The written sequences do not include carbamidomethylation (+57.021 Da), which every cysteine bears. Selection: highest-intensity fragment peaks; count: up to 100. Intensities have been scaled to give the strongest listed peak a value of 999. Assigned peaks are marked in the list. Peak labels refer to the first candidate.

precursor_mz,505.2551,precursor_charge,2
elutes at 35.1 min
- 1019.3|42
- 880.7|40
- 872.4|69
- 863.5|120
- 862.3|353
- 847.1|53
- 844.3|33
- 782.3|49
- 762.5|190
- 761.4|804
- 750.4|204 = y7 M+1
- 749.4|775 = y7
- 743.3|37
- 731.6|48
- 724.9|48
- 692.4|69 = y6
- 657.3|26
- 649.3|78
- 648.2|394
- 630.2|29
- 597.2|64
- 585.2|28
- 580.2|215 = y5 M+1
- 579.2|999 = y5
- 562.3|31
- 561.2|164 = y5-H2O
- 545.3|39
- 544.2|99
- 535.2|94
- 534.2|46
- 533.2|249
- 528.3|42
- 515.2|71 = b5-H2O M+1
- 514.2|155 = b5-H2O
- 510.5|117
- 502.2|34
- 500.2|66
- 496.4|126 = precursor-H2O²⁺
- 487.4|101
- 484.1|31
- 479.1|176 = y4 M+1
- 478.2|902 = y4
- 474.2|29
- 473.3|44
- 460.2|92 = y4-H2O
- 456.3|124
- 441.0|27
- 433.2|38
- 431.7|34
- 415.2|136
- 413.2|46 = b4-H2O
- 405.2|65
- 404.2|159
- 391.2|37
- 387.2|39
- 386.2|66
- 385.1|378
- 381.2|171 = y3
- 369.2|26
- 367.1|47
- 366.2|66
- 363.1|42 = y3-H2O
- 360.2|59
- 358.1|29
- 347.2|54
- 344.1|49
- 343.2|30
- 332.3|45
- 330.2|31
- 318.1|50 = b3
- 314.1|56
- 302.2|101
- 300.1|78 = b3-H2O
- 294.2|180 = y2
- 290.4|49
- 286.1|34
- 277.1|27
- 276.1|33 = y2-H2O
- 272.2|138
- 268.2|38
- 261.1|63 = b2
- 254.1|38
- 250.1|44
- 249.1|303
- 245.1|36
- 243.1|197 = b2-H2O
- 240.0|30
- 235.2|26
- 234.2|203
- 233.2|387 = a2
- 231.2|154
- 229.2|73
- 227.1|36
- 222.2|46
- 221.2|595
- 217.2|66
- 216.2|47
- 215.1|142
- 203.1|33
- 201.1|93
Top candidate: EMGITPSFK
Estimated confidence: very high, 99%
Other contenders: nothing close
Modified residues: none
Bonds covered: 6 of 8
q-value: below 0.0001

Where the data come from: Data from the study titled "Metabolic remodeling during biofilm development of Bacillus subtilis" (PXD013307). Organism(s): Bacillus subtilis subsp. subtilis NCIB 3610 = ATCC 6051 = DSM 10. The sample: strain: NCIB 3610; material: pellicle biofilm cells; time: 28 h. Protease: trypsin. Ions fragmented via HCD. Expect fragment mass errors of up to 0.5 m/z.